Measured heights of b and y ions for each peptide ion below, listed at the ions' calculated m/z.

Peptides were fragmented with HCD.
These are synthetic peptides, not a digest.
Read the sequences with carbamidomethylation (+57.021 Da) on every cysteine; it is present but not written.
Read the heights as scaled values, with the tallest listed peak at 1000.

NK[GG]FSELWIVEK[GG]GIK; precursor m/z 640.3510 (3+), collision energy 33
147.113[130] "y1"
260.197[60] "y2"
317.218[130] "y3"
357.188[130] "b2"
394.237[50] "y6^2+"
450.779[20] "y7^2+"
504.257[70] "b3"
510.251[40] "b7^2+"
543.819[20] "y8^2+"
559.356[240] "y4"
566.793[30] "b8^2+"
591.289[50] "b4"
688.399[480] "y5"
720.331[130] "b5"
787.467[1000] "y6"
833.415[480] "b6"
900.551[520] "y7"
1019.495[340] "b7"
1086.631[150] "y8"
1132.579[70] "b8"
1199.715[10] "y9"

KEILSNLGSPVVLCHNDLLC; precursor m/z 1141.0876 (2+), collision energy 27
179.048[70] "y1"
258.145[30] "b2"
292.133[60] "y2"
371.229[80] "b3"
484.313[120] "b4"
571.345[60] "b5"
685.388[50] "b6"
771.345[120] "y6"
798.472[220] "b7"
855.493[70] "b8"
881.469[80] "b16^2+"
931.376[150] "y7"
938.983[280] "b17^2+"
942.525[260] "b9"
995.525[480] "b18^2+"
1044.460[200] "y8"
1052.067[1000] "b19^2+"
1138.647[150] "b11"
1143.529[130] "y9"
1237.715[150] "b12"
1339.650[320] "y11"
1350.799[110] "b13"
1426.682[90] "y12"
1483.703[230] "y13"
1510.830[50] "b14"
1596.787[40] "y14"
1710.830[60] "y15"
1797.862[80] "y16"

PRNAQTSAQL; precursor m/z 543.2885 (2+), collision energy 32
132.102[150] "y1"
254.161[60] "b2"
260.160[160] "y2"
284.154[80] "b5^2+"
331.198[40] "y3"
334.677[80] "b6^2+"
368.204[40] "b3"
378.193[180] "b7^2+"
413.712[110] "b8^2+"
418.230[20] "y4"
439.241[100] "b4"
477.741[100] "b9^2+"
567.300[490] "b5"
668.347[290] "b6"
755.379[360] "b7"
826.417[1000] "b8"
954.475[260] "b9"
988.517[30] "y9"

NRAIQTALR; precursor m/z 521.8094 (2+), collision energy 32
175.119[1000] "y1"
271.151[170] "b2"
288.203[70] "y2"
292.169[20] "b5^2+"
342.188[30] "b3"
342.693[60] "b6^2+"
359.240[120] "y3"
378.212[70] "b7^2+"
434.754[30] "b8^2+"
455.272[90] "b4"
460.288[130] "y4"
464.788[80] "y8^2+"
583.331[150] "b5"
588.346[330] "y5"
684.379[160] "b6"
701.430[330] "y6"
755.416[470] "b7"
772.468[650] "y7"
868.500[460] "b8"

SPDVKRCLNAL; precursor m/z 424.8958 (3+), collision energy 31
132.102[1000] "y1"
185.092[420] "b2"
203.139[310] "y2"
300.119[480] "b3"
478.753[220] "b8^2+"
487.284[110] "y8^2+"
535.774[210] "b9^2+"
544.798[140] "y9^2+"
571.293[140] "b10^2+"
593.324[150] "y10^2+"
746.398[90] "y6"
874.493[70] "y7"

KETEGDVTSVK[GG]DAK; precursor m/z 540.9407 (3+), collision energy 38
147.113[120] "y1"
218.150[300] "y2"
258.145[60] "b2"
330.645[20] "b6^2+"
333.177[250] "y3"
337.695[10] "y5^2+"
359.193[60] "b3"
381.211[20] "y6^2+"
430.703[30] "b8^2+"
431.735[20] "y7^2+"
474.219[30] "b9^2+"
488.235[60] "b4"
545.257[80] "b5"
575.315[580] "y4"
660.284[1000] "b6"
674.383[260] "y5"
759.352[270] "b7"
761.415[590] "y6"
860.400[30] "b8"
862.463[310] "y7"
947.432[40] "b9"
961.531[10] "y8"
1046.500[10] "b10"
1076.558[10] "y9"

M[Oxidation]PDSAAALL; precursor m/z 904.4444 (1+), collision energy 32
245.095[400] "b2"
245.186[60] "y2"
360.122[360] "b3"
387.260[20] "y4"
447.154[530] "b4"
518.192[620] "b5"
545.329[20] "y6"
589.229[990] "b6"
660.266[1000] "b7"
773.350[220] "b8"

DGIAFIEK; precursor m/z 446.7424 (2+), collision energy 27
147.113[50] "y1"
173.056[70] "b2"
276.155[130] "y2"
286.140[120] "b3"
357.177[20] "b4"
360.718[40] "y6^2+"
389.239[120] "y3"
536.308[230] "y4"
607.345[1000] "y5"
720.429[100] "y6"
777.451[30] "y7"

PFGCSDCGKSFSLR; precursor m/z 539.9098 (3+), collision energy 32
175.119[260] "y1"
245.128[160] "b2"
288.203[40] "y2"
302.150[50] "b3"
369.219[30] "y6^2+"
375.235[130] "y3"
462.181[40] "b4"
477.745[240] "y8^2+"
522.303[190] "y4"
535.258[50] "y9^2+"
578.774[180] "y10^2+"
609.336[580] "y5"
658.790[270] "y11^2+"
664.240[70] "b6"
687.300[1000] "y12^2+"
737.430[80] "y6"
760.835[680] "y13^2+"
794.452[200] "y7"
954.483[140] "y8"
1069.510[100] "y9"
1156.542[180] "y10"
1316.572[20] "y11"

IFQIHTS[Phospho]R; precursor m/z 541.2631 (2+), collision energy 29
175.119[130] "y1"
261.160[550] "b2"
389.218[1000] "b3"
411.187[100] "y6^2+"
484.721[140] "y7^2+"
502.302[100] "b4"
580.224[290] "y4"
639.361[230] "b5"
693.308[250] "y5"
821.367[110] "y6"
968.435[70] "y7"

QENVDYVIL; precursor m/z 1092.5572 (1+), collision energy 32
258.108[853] "b2"
372.151[1000] "b3"
471.220[588] "b4"
586.247[515] "b5"
749.310[574] "b6"
848.378[603] "b7"